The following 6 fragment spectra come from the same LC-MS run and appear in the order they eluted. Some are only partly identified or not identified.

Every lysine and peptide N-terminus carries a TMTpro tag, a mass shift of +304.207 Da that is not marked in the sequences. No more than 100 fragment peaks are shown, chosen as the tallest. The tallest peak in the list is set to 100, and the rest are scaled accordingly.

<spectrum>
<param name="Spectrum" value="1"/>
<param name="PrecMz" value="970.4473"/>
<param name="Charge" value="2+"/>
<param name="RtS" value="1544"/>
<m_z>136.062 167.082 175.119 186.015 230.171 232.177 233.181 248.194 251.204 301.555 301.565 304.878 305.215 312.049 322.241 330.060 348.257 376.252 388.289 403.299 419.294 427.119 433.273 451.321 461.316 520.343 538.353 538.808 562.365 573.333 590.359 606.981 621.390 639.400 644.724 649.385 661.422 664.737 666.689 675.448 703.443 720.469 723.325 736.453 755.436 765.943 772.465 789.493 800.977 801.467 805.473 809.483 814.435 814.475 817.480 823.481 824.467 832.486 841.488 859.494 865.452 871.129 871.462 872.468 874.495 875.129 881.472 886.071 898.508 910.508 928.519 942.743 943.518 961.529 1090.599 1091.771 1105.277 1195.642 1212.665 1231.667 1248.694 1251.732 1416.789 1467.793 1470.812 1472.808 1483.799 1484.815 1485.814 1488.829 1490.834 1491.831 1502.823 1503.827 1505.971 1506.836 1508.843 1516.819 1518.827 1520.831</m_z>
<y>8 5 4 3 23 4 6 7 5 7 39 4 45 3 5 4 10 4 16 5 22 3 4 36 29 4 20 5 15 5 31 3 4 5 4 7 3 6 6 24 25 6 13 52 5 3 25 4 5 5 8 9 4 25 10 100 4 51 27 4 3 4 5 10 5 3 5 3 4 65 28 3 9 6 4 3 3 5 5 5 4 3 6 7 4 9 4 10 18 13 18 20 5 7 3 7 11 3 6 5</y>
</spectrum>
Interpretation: REIS[Phospho]S[Phospho]S[Phospho]PTSK 0.99
Precursor error: +2.5 ppm; Bond coverage: 7 of 9; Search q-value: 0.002; Residues the ladder does not order: none
Matched peaks: 305.215 -> whole tag | 451.321 -> y1 | 461.316 -> b1 | 520.343 -> y2-H2O | 538.353 -> y2 | 562.365 -> a2 | 573.333 -> b2-NH3 | 590.359 -> b2 | 621.390 -> y3-H2O | 639.400 -> y3 | 675.448 -> a3 | 703.443 -> b3 | 736.453 -> y4 | 772.465 -> b4-H3PO4 | 805.473 -> y5-H3PO4

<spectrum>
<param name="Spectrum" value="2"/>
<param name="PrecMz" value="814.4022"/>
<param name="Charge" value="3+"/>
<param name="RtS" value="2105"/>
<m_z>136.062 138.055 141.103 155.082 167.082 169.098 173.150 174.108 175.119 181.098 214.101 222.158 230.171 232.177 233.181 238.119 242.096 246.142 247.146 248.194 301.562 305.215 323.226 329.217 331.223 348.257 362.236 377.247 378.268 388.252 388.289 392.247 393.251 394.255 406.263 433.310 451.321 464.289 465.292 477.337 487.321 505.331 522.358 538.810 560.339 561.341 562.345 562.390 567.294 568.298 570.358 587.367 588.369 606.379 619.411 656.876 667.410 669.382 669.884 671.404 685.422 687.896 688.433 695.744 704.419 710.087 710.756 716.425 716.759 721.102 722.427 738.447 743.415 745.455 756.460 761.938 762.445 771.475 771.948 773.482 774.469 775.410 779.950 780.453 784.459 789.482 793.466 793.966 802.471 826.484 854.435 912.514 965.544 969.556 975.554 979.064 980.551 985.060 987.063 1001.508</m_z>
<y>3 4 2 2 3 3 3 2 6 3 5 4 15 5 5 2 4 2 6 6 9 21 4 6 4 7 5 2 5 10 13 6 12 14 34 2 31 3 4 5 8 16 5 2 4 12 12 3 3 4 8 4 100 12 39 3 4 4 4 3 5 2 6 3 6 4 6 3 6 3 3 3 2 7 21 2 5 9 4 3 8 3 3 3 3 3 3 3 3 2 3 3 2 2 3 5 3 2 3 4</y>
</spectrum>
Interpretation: unassigned

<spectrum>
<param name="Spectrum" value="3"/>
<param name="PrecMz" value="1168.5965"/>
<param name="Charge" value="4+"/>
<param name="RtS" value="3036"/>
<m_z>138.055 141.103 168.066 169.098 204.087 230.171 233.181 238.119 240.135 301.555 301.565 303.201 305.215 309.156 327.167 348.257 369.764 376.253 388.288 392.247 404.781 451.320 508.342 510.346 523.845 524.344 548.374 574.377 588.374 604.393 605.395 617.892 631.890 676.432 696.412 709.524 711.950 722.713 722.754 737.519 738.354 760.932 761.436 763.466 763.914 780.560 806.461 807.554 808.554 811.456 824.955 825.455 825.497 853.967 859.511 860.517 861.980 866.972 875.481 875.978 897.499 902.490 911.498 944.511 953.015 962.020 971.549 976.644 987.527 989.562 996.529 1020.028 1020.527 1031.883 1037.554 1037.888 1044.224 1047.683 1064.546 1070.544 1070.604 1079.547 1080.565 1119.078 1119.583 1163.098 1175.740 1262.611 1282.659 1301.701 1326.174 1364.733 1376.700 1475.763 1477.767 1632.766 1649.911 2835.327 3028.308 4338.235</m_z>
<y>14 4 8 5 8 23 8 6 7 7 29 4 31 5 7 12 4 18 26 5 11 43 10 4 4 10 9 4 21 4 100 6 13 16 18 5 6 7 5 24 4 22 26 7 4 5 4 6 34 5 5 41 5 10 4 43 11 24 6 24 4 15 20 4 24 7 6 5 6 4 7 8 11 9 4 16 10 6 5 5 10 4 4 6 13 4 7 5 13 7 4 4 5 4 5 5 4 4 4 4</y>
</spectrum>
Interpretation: AKPAAQSEEETATSPAASPTPQSAERS[Phospho]PSQEPSAPGK isolated at M+1 0.85; or AKPAAQSEEETATSPAASPTPQS[Phospho]AERSPSQEPSAPGK isolated at M+1 0.05
Bond coverage: 20 of 36; Residues the ladder does not order: P3-A4, S14-S27, P28-Q30
Matched peaks under the best match: 141.103 -> int(PA-CO) | 169.098 -> int(PA) | 240.135 -> int(PAA) | 303.201 -> y3++ | 305.215 -> whole tag | 309.156 -> int(TPQ-H2O) | 327.167 -> int(TPQ) | 348.257 -> a1 | 376.253 -> b1 | 404.781 -> b2++ | 451.320 -> y1 | 508.342 -> y2 | 524.344 -> b5++ | 588.374 -> b6++ | 605.395 -> y3 | 631.890 -> b7++ | 676.432 -> y4 | 696.412 -> b8++ | 760.932 -> b9++ | 761.436 -> b9++ M+1 | 763.466 -> y5 | 763.914 -> y12-H3PO4++ | 780.560 -> a2 | 808.554 -> b2 | 825.455 -> b10++ | 860.517 -> y6 | 866.972 -> b11-H2O++ | 875.978 -> b11++ | 902.490 -> b12-H2O++ | 911.498 -> b12++ | 953.015 -> b13-H2O++ | 962.020 -> b13++ | 971.549 -> y7-H2O | 976.644 -> b4 | 989.562 -> y7 | 996.529 -> b14-H2O++ | 1020.028 -> y17-H3PO4++ | 1020.527 -> y17-H3PO4++ M+1 | 1047.683 -> b5 | 1070.544 -> y18-H3PO4++ | 1119.078 -> y19-H3PO4++ | 1119.583 -> y19-H3PO4++ M+1 | 1175.740 -> b6 | 1301.701 -> y10 | 1649.911 -> b10

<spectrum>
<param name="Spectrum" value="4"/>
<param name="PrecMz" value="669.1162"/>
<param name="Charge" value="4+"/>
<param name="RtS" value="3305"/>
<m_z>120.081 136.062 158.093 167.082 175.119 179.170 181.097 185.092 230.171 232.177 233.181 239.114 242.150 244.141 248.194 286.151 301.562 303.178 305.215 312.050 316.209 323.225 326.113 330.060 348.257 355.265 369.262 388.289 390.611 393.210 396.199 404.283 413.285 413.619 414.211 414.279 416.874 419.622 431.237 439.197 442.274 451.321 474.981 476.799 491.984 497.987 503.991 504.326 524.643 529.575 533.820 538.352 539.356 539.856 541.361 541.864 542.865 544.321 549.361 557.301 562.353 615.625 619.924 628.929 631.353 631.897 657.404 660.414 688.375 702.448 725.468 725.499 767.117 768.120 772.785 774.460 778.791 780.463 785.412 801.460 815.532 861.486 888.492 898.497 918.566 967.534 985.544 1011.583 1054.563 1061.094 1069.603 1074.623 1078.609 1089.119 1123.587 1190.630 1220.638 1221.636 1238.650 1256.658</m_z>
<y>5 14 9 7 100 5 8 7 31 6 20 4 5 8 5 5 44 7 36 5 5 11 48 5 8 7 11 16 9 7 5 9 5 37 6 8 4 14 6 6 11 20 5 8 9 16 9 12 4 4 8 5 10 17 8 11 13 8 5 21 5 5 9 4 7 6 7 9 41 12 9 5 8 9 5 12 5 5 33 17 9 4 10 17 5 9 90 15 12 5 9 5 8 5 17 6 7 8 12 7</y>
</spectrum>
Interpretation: KKS[Phospho]PSS[Phospho]PSLGSLQQR isolated at M+1 0.90
Bond coverage: 11 of 14; Residues the ladder does not order: S3-S6
Matched peaks: 158.093 -> y1-NH3 | 175.119 -> y1 | 286.151 -> y2-NH3 | 303.178 -> y2 | 305.215 -> whole tag | 369.262 -> b1++ | 390.611 -> b2+++ | 414.211 -> y3-NH3 | 431.237 -> y3 | 544.321 -> y4 | 619.924 -> b3-H3PO4++ | 631.353 -> y5 | 688.375 -> y6 | 801.460 -> y7 | 888.492 -> y8 | 967.534 -> y9-H2O | 985.544 -> y9 | 1054.563 -> y10-H3PO4 | 1238.650 -> y12-H3PO4

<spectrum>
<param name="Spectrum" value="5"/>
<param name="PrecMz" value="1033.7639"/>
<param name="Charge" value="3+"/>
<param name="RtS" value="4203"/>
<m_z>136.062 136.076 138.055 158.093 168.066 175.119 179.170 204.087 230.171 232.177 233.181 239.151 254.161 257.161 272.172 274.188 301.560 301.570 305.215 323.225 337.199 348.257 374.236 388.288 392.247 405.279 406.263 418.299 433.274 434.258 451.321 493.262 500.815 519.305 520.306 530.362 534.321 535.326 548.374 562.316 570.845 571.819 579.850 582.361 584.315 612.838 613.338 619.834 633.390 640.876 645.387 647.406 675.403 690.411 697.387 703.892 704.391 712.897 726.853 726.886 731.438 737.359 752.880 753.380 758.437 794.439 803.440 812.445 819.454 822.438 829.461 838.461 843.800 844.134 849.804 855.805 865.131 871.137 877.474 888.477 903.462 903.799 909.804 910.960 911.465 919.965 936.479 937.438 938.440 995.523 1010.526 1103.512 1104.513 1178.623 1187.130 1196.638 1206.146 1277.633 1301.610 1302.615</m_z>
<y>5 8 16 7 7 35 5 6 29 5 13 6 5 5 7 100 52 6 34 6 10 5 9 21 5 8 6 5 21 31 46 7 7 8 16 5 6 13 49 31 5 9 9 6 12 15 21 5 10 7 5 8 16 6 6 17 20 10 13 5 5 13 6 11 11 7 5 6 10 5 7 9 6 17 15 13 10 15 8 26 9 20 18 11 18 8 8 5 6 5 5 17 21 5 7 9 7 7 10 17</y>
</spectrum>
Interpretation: QSLGES[Phospho]PRT[Phospho]LS[Phospho]PTPS[Phospho]AEGYQDVR 0.45; or QSLGES[Phospho]PRT[Phospho]LS[Phospho]PT[Phospho]PSAEGYQDVR 0.30; or QSLGES[Phospho]PRTLS[Phospho]PT[Phospho]PS[Phospho]AEGYQDVR 0.15
Matched peaks under the best match: 136.076 -> immonium Y | 158.093 -> y1-NH3 | 175.119 -> y1 | 257.161 -> y2-NH3 | 274.188 -> y2 | 305.215 -> whole tag | 405.279 -> a1 | 433.274 -> b1 | 520.306 -> b2 | 633.390 -> b3 | 690.411 -> b4 | 737.359 -> y6 | 819.454 -> b5 | 888.477 -> b6-H3PO4 | 937.438 -> y8 | 1103.512 -> y10-H3PO4 | 1104.513 -> y10-H3PO4 M+1 | 1301.610 -> y12-H3PO4

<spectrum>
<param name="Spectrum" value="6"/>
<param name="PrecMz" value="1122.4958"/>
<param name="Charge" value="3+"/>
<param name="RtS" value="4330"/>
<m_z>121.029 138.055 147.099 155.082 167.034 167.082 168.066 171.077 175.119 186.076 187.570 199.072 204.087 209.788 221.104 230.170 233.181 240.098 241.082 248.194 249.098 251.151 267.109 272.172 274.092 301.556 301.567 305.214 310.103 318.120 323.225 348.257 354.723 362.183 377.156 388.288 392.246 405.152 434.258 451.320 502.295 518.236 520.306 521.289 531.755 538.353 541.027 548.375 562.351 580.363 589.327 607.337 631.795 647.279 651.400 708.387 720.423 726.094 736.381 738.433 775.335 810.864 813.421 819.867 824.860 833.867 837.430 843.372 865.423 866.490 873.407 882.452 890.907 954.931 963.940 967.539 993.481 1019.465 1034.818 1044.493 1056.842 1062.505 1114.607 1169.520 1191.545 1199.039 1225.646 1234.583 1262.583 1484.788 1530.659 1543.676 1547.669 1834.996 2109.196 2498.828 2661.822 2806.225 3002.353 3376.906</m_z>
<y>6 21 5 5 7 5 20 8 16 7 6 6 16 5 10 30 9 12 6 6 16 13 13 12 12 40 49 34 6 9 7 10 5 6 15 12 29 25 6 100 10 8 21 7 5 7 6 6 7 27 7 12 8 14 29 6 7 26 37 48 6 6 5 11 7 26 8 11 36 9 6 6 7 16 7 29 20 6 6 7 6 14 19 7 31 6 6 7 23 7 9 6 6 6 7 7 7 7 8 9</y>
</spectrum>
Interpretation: SQSEEQS[Phospho]EASS[Phospho]EHLEQFTQSAEK isolated at M+1 0.60; or SQSEEQS[Phospho]EAS[Phospho]SEHLEQFTQSAEK isolated at M+1 0.35
Matched peaks under the best match: 305.214 -> whole tag | 392.246 -> b1 | 451.320 -> y1 | 502.295 -> b2-H2O | 520.306 -> b2 | 562.351 -> y2-H2O | 580.363 -> y2 | 589.327 -> b3-H2O | 607.337 -> b3 | 651.400 -> y3 | 708.387 -> a4 | 720.423 -> y4-H2O | 736.381 -> b4 | 738.433 -> y4 | 837.430 -> a5 | 865.423 -> b5 | 866.490 -> y5 | 967.539 -> y6 | 993.481 -> b6 | 1062.505 -> b7-H3PO4 | 1114.607 -> y7 | 1191.545 -> b8-H3PO4 | 1225.646 -> y8-NH3 | 1262.583 -> b9-H3PO4 | 1484.788 -> y10

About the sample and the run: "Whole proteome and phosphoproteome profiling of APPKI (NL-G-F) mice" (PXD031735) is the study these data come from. Biological source: Mus musculus. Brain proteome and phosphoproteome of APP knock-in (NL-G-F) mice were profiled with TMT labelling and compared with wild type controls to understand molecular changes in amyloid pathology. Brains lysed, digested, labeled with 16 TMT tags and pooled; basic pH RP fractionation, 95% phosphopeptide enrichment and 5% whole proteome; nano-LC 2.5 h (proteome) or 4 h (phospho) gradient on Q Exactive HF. Experimental condition: material: brain. The enzyme used for digestion was trypsin. The measurements used Q Exactive HF as the mass spectrometer and HCD for fragmentation.